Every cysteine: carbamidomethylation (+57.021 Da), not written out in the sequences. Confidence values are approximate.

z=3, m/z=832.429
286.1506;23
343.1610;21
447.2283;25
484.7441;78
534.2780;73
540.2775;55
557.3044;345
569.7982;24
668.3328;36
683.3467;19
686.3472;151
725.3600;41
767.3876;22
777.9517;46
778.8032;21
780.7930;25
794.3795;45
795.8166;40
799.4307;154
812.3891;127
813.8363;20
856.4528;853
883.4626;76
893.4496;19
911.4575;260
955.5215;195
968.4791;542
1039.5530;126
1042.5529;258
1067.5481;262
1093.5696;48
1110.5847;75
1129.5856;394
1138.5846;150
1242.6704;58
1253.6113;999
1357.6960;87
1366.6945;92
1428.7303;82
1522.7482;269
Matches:
* [+42.0106]-SRPTGPSSVGVADLSSVGIEPGVER (confidence 99%)
Mods: acetylation on the N-terminus | Theoretical neutral mass: 2494.2663 Da | Backbone bonds with an ion: 15 of 24 | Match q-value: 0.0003 | Protein match: 1-alkyl-2-acetylglycerophosphocholine esterase (CHLRE_12g505400v5, A0A2K3D2Z9) | Order taken from the database: S1-R2, P3-S7, P21-R25
Marked peaks: 1253.61 b13 | 856.45 y8 | 968.48 b10 | 1129.59 y11 | 557.30 y5 | 1522.75 b16-H2O | 1067.55 b11 | 911.46 b9 | 1042.55 y10 | 955.52 y9 | 799.43 y7 | 686.35 y6 | 1138.58 b12 | 812.39 b8 | 1039.55 a11 | 1366.69 b14 | 1357.70 y13 | 1428.73 y14 | 484.74 b10^2 | 883.46 a9 | 1110.58 a12 | 534.28 b11^2 | 1242.67 y12 | 540.28 y5-NH3 | 794.38 b8-H2O | 725.36 b7 | 668.33 y6-H2O | 447.23 b9-H2O^2 | 569.80 b12^2 | 286.15 b2 | 343.16 int(TGPS) | 893.45 b9-H2O

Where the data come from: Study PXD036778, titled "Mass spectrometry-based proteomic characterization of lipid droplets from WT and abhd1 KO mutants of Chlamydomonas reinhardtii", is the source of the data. Biological source: Chlamydomonas reinhardtii. Experimental condition: material: isolated lipid droplets; treatment: nitrogen starvation; genotype: wild type. Proteolytic enzyme: trypsin. Source instrument: Q Exactive HF.